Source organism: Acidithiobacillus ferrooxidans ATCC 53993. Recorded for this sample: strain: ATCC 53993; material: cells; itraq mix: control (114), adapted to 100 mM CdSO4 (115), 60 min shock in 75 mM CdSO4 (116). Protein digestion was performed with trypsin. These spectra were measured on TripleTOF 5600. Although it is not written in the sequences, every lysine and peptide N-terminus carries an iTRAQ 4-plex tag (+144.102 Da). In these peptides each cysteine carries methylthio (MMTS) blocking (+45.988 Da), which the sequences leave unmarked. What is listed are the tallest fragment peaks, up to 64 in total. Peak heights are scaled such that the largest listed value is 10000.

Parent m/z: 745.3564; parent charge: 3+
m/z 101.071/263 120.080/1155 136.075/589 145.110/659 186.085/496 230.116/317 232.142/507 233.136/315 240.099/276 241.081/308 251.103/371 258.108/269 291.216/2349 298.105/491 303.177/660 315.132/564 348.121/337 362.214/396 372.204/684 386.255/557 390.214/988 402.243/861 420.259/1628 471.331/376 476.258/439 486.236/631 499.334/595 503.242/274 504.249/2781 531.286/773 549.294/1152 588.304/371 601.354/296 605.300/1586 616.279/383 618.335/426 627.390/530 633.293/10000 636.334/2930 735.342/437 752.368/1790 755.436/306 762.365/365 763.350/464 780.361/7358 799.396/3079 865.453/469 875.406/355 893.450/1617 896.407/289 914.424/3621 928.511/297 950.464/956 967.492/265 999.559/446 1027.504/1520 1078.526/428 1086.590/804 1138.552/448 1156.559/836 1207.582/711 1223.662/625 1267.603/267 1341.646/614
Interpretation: SASNEFIGQEIDYSEEK
Conf.: 99%
Modifications: only the fixed ones; Theoretical neutral mass: 2233.0630 Da; Intensity explained: 87%; Backbone bonds with an ion: 16 of 16; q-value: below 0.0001; Organism: Acidithiobacillus ferrooxidans; Order not shown by the fragments: none
What each peak is:
291.216,y(1) +K
420.259,y(2) +E
549.294,y(3) +E
636.334,y(4) +S
799.396,y(5) +Y
914.424,y(6) +D
1027.504,y(7) +I
1156.559,y(8) +E
1341.646,y(10) +GQ
232.142,b(1) +S
303.177,b(2) +A
390.214,b(3) +S
504.249,b(4) +N
633.293,b(5) +E
780.361,b(6) +F
893.450,b(7) +I
950.464,b(8) +G
1078.526,b(9) +Q
1207.582,b(10) +E
402.243,y(2)-H2O
531.286,y(3)-H2O
896.407,y(6)-H2O
1138.552,y(8)-H2O
1267.603,y(9)-NH3
372.204,b(3)-H2O
486.236,b(4)-H2O
616.279,b(5)-NH3
762.365,b(6)-H2O
763.350,b(6)-NH3
362.214,a(3)
476.258,a(4)
605.300,a(5)
752.368,a(6)
865.453,a(7)
230.116,internal-QE-CO
240.099,internal-QE-H2O
251.103,internal-YS
258.108,internal-QE
315.132,internal-GQE
101.071,Imm-Q
120.080,Imm-F
136.075,Imm-Y
145.110,intact tag